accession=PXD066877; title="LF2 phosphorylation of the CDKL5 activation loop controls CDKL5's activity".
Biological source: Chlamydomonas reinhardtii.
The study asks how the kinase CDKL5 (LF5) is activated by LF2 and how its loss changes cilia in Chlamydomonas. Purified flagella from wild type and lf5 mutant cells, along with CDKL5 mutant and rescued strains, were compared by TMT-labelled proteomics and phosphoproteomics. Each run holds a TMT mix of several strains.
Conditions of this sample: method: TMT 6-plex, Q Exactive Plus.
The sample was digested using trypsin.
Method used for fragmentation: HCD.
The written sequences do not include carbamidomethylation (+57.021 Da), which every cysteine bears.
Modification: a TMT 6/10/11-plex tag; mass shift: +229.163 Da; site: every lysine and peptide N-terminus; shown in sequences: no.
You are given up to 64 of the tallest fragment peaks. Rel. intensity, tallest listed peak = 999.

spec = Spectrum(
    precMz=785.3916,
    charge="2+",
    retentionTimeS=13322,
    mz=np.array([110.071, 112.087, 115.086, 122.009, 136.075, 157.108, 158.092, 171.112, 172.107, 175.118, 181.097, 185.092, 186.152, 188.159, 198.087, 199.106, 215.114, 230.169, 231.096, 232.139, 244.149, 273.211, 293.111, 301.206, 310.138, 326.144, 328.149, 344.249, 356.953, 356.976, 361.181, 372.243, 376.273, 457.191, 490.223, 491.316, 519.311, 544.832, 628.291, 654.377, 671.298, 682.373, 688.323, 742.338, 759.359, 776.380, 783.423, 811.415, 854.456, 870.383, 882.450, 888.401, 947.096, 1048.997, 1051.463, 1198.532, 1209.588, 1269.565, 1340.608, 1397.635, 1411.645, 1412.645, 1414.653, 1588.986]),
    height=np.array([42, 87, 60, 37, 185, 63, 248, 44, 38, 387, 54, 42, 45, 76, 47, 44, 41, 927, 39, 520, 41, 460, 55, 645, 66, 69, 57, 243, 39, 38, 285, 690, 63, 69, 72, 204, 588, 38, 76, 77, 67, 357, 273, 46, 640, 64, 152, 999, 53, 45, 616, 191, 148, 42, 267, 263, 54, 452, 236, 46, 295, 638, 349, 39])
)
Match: AAFYEAPTEEGR (99%)
Mods: only the fixed ones; Formula: C67[13C]4H105N16[15N]O23; Monoisotopic mass: 1568.7674 Da; Precursor mass error: +0.8 ppm; Share of listed intensity explained: 81%; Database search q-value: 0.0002; Organism: Chlamydomonas reinhardtii; Measured neutral mass: 1568.769 Da; Stretches of unproven order: P7-T8
Assignments: b5 at 811.415, cleaved tag at 230.169, b2 at 372.243, b1 at 301.206, y7 at 759.359, b6 at 882.450, b3 at 519.311, y2 at 232.139, a1 at 273.211, y11 at 1269.565, y1 at 175.118, b4 at 682.373, y3 at 361.181, y6 at 688.323, y9 at 1051.463, y10 at 1198.532, y1-NH3 at 158.092, a2 at 344.249, a3 at 491.316, y8 at 888.401, immonium Y at 136.075, a5 at 783.423, immonium R-NH3 at 112.087, a4 at 654.377, y4 at 490.223, internal PTEE at 457.191, y6-NH3 at 671.298, internal PTE-H2O at 310.138, parent-H2O++ at 776.380, y1-H2O at 157.108, internal PTE at 328.149, internal YE at 293.111, b9 at 1209.588, internal PT-H2O at 181.097, a6 at 854.456, y7-NH3 at 742.338, y8-H2O at 870.383, internal PT at 199.106, internal PT-CO at 171.112, y2-NH3 at 215.114, internal TE at 231.096